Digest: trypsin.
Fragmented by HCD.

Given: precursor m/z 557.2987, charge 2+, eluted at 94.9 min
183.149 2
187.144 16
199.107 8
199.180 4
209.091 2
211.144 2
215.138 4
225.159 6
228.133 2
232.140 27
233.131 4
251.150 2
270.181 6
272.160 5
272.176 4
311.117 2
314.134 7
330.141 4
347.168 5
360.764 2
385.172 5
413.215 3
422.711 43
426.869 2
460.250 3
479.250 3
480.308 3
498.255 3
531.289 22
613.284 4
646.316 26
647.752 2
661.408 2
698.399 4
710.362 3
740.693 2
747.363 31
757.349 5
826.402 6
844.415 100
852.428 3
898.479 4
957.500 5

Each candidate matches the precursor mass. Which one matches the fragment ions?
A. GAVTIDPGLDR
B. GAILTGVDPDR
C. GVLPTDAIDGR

Chosen: C (GVLPTDAIDGR).

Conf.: 0.99
Peaks accounted for: 232.140 [y2], 347.168 [y3], 460.250 [y4], 531.289 [y5], 646.316 [y6], 747.363 [y7], 844.415 [y8], 422.711 [y8++], 957.500 [y9], 479.250 [y9++], 270.181 [b3], 330.141 [y3-NH3], 826.402 [y8-H2O], 183.149 [int LP-CO], 199.107 [int PT], 211.144 [int LP], 314.134 [int PTD], 385.172 [int PTDA], 498.255 [int PTDAI], 613.284 [int PTDAID]